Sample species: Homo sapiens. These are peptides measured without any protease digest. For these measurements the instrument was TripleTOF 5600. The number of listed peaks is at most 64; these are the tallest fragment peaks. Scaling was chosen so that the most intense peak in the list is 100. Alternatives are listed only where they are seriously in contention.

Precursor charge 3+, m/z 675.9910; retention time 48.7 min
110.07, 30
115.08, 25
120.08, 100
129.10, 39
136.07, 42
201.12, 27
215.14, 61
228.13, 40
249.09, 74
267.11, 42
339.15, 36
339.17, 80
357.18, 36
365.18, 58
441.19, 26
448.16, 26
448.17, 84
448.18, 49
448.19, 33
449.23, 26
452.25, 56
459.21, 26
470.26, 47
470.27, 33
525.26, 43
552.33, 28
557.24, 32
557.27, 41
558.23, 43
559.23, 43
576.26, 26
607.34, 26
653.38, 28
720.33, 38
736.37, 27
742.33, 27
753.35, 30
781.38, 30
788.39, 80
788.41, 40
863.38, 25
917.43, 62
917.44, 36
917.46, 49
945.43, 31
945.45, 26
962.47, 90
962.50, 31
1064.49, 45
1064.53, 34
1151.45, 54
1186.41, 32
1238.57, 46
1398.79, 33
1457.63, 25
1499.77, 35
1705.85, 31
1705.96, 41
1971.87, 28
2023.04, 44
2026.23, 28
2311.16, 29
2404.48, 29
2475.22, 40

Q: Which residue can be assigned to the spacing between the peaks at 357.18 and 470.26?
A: Observed 113.08, residue mass 113.08, matched to leucine or isoleucine (L/I).

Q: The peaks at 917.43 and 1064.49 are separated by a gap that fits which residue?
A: Observed 147.06, residue mass 147.07, matched to phenylalanine (F).

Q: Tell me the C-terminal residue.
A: Tyrosine, symbol Y.

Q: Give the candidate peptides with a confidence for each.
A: EINLVDDYFELVQHEY
Estimated probability: 0.99

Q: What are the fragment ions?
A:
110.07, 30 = imm. H
115.08, 25 = ?
120.08, 100 = imm. F
129.10, 39 = ?
136.07, 42 = imm. Y
201.12, 27 = ?
215.14, 61 = a2
228.13, 40 = ?
249.09, 74 = ?
267.11, 42 = internal-HE
339.15, 36 = ?
339.17, 80 = b3-H2O
357.18, 36 = b3
365.18, 58 = ?
441.19, 26 = ?
448.16, 26 = ?
448.17, 84 = ?
448.18, 49 = y3
448.19, 33 = ?
449.23, 26 = ?
452.25, 56 = b4-H2O
459.21, 26 = y7++
470.26, 47 = b4
470.27, 33 = ?
525.26, 43 = ?
552.33, 28 = ?
557.24, 32 = ?
557.27, 41 = y13+++
558.23, 43 = y4-H2O
559.23, 43 = y4-NH3
576.26, 26 = y4
607.34, 26 = ?
653.38, 28 = ?
720.33, 38 = y11-H2O++
736.37, 27 = ?
742.33, 27 = ?
753.35, 30 = ?
781.38, 30 = b7-H2O
788.39, 80 = y6
788.41, 40 = ?
863.38, 25 = ?
917.43, 62 = y7
917.44, 36 = ?
917.46, 49 = ?
945.43, 31 = b8-NH3
945.45, 26 = ?
962.47, 90 = b8
962.50, 31 = ?
1064.49, 45 = y8
1064.53, 34 = ?
1151.45, 54 = ?
1186.41, 32 = ?
1238.57, 46 = b10
1398.79, 33 = ?
1457.63, 25 = y11
1499.77, 35 = ?
1705.85, 31 = ?
1705.96, 41 = ?
1971.87, 28 = ?
2023.04, 44 = ?
2026.23, 28 = ?
2311.16, 29 = ?
2404.48, 29 = ?
2475.22, 40 = ?